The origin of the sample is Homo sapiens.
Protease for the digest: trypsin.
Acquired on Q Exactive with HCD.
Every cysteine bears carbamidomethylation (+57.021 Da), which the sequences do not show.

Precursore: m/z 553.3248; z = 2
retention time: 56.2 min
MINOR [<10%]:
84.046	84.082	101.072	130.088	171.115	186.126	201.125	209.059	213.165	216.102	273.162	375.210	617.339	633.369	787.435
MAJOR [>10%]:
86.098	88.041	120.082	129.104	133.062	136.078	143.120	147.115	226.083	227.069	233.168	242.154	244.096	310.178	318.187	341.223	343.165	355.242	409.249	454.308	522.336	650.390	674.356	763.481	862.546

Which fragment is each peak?
- 84.046: Q-NH3 immonium
- 84.082: K-NH3 immonium
- 86.098: L/I immonium
- 88.041: a1
- 101.072: Q immonium
- 129.104: y1-H2O
- 130.088: y1-NH3
- 136.078: Y immonium
- 147.115: y1
- 213.165: internal VL
- 216.102: a2
- 226.083: b2-H2O
- 227.069: b2-NH3
- 242.154: internal LQ
- 244.096: b2
- 310.178: y2
- 341.223: internal QVL
- 343.165: b3
- 409.249: y3
- 454.308: internal VLQL
- 522.336: y4
- 633.369: y5-NH3
- 650.390: y5
- 763.481: y6
- 862.546: y7

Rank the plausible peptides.
DQVLQLVYK (confidence 99%)

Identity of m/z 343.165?
The identity of the m/z 343.165 peak is b3: the first 3 residues (DQV), charge 1+.

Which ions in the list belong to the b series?
b2 and b3.

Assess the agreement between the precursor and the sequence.
The calculated value is m/z 553.3162, and the resulting error is +15.5 ppm.

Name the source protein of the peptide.
Cation-independent mannose-6-phosphate receptor (IGF2R, P11717), residues 1585 to 1593.